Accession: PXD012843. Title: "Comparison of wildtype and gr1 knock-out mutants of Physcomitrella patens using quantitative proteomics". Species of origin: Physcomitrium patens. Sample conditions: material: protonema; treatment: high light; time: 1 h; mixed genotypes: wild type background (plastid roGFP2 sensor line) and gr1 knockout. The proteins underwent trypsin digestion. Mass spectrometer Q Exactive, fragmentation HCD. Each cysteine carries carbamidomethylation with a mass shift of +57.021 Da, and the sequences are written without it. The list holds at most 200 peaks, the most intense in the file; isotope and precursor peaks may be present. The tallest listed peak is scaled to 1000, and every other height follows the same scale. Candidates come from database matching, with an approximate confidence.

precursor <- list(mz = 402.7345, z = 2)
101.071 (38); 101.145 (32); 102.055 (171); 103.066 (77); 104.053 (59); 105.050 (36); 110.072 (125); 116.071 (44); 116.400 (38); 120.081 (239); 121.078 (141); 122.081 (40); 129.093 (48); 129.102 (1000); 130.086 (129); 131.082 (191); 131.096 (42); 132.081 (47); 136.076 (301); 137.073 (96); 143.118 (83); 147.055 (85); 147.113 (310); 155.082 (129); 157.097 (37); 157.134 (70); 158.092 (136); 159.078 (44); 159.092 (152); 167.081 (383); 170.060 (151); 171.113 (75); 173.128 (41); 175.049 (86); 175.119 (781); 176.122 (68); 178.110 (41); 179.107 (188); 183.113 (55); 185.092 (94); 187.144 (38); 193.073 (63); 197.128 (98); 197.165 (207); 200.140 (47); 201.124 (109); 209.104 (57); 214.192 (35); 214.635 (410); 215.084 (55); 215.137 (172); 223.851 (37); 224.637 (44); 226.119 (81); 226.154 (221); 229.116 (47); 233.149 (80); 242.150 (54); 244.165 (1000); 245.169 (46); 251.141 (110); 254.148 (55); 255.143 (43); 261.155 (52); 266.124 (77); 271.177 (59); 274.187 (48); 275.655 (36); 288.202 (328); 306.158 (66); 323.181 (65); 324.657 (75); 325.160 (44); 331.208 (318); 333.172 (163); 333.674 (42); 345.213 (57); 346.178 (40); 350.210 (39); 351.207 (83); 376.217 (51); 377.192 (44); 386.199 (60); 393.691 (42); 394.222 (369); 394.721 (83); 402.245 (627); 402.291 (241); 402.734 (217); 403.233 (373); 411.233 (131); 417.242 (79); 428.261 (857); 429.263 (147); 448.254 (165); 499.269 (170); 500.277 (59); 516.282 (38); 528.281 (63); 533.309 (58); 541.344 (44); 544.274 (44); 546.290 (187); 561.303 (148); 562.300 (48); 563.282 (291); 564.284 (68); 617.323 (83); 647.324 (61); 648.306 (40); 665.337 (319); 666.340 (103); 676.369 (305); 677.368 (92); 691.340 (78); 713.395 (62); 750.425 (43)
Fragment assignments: 147.113 y1, 244.165 y2, 448.254 y4, 563.282 y5, 676.369 y6, 561.303 b5, 129.102 y1-H2O, 130.086 y1-NH3, 226.154 y2-H2O, 544.274 b5-NH3, 214.192 a2, 533.309 a5, 394.222 precursor-NH3^2+, 402.734 precursor^2+, 120.081 imm F, 245.169 y2 13C, 394.721 precursor-NH3^2+ 13C, 564.284 y5 13C, 677.368 y6 13C
Assignment: KIDGFPK [very likely]
Calculated mass: 803.4541 Da
Intensity explained: 29%
Backbone bonds with an ion: 5 of 6
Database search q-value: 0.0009
Protein match: 3-oxo-5-alpha-steroid 4-dehydrogenase C-terminal domain-containing protein (LOC112283904, A9S7D3)
Residues: 274-280
Another precursor seems to contribute: KGHAVGDIPGVR, 3+, precursor 402.56. Ions: 175.119 y1, 274.187 y2, 323.181 b3, 331.208 y3, 428.261 y4, 541.344 y5, 665.337 b7, 713.395 y7